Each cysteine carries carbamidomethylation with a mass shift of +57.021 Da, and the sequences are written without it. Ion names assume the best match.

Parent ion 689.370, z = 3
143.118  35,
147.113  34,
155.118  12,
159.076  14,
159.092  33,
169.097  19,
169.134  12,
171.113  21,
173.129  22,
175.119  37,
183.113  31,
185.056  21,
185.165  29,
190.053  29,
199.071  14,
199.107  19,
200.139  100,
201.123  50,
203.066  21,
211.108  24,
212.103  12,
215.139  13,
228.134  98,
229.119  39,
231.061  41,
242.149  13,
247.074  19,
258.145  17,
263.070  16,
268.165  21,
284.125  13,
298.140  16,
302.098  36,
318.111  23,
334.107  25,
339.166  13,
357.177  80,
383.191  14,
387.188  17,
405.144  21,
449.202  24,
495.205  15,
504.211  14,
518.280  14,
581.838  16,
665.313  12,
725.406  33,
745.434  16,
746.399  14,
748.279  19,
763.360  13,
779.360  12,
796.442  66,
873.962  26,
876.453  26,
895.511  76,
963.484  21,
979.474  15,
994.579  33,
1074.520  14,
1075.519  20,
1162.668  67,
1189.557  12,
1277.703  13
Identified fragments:
ion	m/z
y1 +R	175.119
y6	725.406
y7 +A	796.442
y8 +V	895.511
y9 +V	994.579
y11 +PA	1162.668
y11^2	581.838
y12 +D	1277.703
b2 +NL	228.134
b3 +E	357.177
b2-NH3	211.108
b3-H2O	339.166
a2	200.139
int. PAV	268.165
int. DPA	284.125
int. GLDP	383.191
int. EVYG	449.202
Peptide: NLEVYGLDPAVVATALQHR [secure, 99%]
Monoisotopic mass: 2065.0956 Da; Bonds covered: 9 of 18; Precursor neutral mass: 2065.088 Da

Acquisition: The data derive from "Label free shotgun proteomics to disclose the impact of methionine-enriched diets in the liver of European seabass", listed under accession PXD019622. Sample: Dicentrarchus labrax. Recorded for this sample: material: liver; time: 85 days of feeding. The protease here was trypsin. The spectra were recorded on Q Exactive.